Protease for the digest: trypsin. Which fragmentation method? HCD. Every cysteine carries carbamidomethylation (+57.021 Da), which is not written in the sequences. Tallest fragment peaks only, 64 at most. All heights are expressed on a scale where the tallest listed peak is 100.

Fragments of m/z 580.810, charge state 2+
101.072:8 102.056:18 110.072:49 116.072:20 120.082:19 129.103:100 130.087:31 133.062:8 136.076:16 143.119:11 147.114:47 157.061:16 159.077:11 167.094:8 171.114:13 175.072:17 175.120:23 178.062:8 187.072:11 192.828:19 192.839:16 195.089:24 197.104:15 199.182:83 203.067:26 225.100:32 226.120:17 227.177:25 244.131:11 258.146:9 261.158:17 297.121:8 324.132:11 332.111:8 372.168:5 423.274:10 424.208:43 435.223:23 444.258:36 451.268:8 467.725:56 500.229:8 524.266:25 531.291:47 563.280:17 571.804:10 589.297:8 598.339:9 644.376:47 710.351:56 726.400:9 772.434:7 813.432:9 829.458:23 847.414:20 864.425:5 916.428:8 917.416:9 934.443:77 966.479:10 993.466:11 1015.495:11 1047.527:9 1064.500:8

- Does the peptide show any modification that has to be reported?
  No, there is none to report.

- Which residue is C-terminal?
  K (lysine).

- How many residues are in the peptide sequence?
  The peptide has 10 residues.

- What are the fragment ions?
  147.114 is y1 +K, 261.158 is y2 +N, 435.223 is y4 +SS, 563.280 is y5 +Q, 710.351 is y6 +F, 847.414 is y7 +H, 424.208 is y7 2+, 934.443 is y8 +S, 467.725 is y8 2+, 1047.527 is y9 +L, 524.266 is y9 2+, 227.177 is b2 +LL, 451.268 is b4 +SH, 598.339 is b5 +F, 726.400 is b6 +Q, 813.432 is b7 +S, 129.103 is y1-H2O, 130.087 is y1-NH3, 244.131 is y2-NH3, 916.428 is y8-H2O, 917.416 is y8-NH3, 199.182 is a2, 423.274 is a4, 571.804 is prec-H2O 2+, 157.061 is internal SS-H2O, 175.072 is internal SS, 197.104 is internal SH-CO, 225.100 is internal SH, 372.168 is internal SHF, 500.229 is internal SHFQ, 101.072 is imm Q, 110.072 is imm H, 120.082 is imm F

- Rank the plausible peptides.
  LLSHFQSSNK
Estimated confidence: very high

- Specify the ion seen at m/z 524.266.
  The ion at m/z 524.266 is y9 2+, corresponding to the last 9 residues (LSHFQSSNK), charge 2+.

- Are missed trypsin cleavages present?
  The peptide contains none.

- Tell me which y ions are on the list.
  y1, y2, y4, y5, y6, y7, y8 and y9.

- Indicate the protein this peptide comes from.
  Protein FAM83D (FAM83D, Q9H4H8), residues 301 to 310.